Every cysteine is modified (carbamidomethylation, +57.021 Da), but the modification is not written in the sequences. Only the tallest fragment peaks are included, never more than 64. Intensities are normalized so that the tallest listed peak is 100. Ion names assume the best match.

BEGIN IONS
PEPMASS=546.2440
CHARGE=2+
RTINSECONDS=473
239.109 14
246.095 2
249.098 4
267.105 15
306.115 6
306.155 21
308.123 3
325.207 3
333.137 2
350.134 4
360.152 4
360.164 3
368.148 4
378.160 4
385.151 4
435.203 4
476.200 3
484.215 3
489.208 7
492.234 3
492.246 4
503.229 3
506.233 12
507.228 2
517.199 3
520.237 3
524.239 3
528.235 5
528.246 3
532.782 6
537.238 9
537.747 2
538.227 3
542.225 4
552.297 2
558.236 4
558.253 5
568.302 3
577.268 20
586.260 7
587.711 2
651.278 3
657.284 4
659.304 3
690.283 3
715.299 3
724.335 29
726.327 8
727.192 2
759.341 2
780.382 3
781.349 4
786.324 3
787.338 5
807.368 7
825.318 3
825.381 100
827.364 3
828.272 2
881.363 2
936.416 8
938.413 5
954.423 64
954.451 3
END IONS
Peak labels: 306.155: y2, 506.233: y4, 577.268: y5, 724.335: y6, 825.381: y7, 954.423: y8, 267.105: b2, 368.148: b3, 586.260: b5, 657.284: b6, 786.324: b7, 489.208: y4-17, 807.368: y7-18, 936.416: y8-18, 249.098: b2-18, 239.109: a2, 537.238: prec-18^2, 360.152: int ETF-18, 378.160: int ETF
Possible identities:
1) HETFAAEMR 99%
Modifications: none | Formula: C46H70N14O15S | Precursor error: -12.0 ppm | Matched intensity: 69% | Cleavages seen: 7 of 8 | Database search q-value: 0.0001 | Measured neutral mass: 1090.473 Da | Order not fixed by the main ion series: M8-R9

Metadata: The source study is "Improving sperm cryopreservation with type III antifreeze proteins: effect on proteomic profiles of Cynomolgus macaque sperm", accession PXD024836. Sample conditions: organism: Macaca fascicularis; material: sperm. Cleavage enzyme: trypsin. Spectra from timsTOF Pro.